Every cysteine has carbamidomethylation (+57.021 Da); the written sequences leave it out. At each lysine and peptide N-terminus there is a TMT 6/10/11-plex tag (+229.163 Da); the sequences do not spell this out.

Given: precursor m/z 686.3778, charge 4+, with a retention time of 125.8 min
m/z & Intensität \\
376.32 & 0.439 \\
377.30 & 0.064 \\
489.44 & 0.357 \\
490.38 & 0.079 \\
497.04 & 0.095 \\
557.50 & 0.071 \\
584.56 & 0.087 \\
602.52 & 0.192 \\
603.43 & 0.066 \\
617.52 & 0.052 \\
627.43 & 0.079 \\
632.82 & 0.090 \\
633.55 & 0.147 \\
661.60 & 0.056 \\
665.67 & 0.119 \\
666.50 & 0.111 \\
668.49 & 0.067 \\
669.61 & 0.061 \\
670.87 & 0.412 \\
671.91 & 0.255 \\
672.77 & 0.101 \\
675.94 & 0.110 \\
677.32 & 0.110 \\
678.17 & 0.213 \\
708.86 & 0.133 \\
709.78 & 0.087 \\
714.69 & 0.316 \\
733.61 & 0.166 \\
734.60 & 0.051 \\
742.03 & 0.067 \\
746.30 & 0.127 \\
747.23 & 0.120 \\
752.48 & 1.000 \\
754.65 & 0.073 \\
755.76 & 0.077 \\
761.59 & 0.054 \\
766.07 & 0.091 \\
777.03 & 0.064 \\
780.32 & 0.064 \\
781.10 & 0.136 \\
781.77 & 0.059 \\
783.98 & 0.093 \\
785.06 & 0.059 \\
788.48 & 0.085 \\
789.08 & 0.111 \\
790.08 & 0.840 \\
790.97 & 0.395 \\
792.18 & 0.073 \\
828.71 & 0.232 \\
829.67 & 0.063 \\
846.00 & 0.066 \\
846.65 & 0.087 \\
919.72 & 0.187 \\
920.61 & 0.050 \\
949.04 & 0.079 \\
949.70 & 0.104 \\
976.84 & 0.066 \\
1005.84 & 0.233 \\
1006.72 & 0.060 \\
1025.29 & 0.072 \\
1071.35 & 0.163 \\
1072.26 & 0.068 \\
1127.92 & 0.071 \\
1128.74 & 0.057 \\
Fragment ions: 376.32 [y1]; 489.44 [y2]; 1005.84 [b16^2]; 828.71 [y5-18]; 602.52 [y3]; 919.72 [y14^2]; 733.61 [y4]; 1071.35 [b17^2]; 846.65 [y5]; 584.56 [b8^2 or y3-18]; 788.48 [y12^2]; 490.38 [y2+i]; 949.04 [b15^2]; 1025.29 [y16^2]; 557.50 [b3]; 1127.92 [b18^2]; 976.84 [y15^2]; 846.00 [y13^2]; 603.43 [y3+i]; 377.30 [y1+i]; 777.03 [b12^2]; 734.60 [y4+i]
Candidate peptides:
  IITHPNFN(+0.98)GNTLDNDIMLIK - fair, 80%
  IITHPNFNGN(+0.98)TLDNDIMLIK - speculative, 10%
  IITHPN(+0.98)FNGNTLDNDIMLIK - speculative, 5%
From protein: Trypsin (P00761)
Location: 78-97

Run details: Organism of origin: Mus musculus. The sample: strain: RAW 264.7; material: macrophage cells; extract: streptavidin enrichment of probe-crosslinked proteins. enzyme=trypsin. Note that fragmentation was by CID. Fragment masses are of low resolution, good to about 0.5 m/z.